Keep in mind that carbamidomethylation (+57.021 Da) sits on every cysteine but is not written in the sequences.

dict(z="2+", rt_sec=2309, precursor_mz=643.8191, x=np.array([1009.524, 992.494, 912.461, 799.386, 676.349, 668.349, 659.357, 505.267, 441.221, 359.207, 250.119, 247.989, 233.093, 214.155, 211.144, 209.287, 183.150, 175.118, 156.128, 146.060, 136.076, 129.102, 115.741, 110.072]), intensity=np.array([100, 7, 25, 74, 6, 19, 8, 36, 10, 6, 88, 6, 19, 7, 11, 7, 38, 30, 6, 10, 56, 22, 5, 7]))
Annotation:
mz,ion
175.118,y1
441.221,y3
668.349,y5
799.386,y6
912.461,y7
1009.524,y8
505.267,y8++
992.494,y8-NH3
250.119,a2
183.150,internal PI-CO
211.144,internal PI
110.072,imm. H
136.076,imm. Y
Rank 1: NYPIMNLHER 99%
Formula: C56H87N17O16S; Monoisotopic mass: 1285.6237 Da; Precursor mass error: -0.1 ppm; Cleavages seen: 6 of 9; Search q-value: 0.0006; Precursor neutral mass: 1285.624 Da

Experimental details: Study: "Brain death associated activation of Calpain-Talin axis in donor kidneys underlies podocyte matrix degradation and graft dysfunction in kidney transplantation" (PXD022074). The sample material stems from Homo sapiens. Recorded for this sample: run type: fraction series; material: kidney cortex biopsy, pooled; fraction: gel slice 14. Digest: trypsin. Mass spectrometer: Q Exactive HF.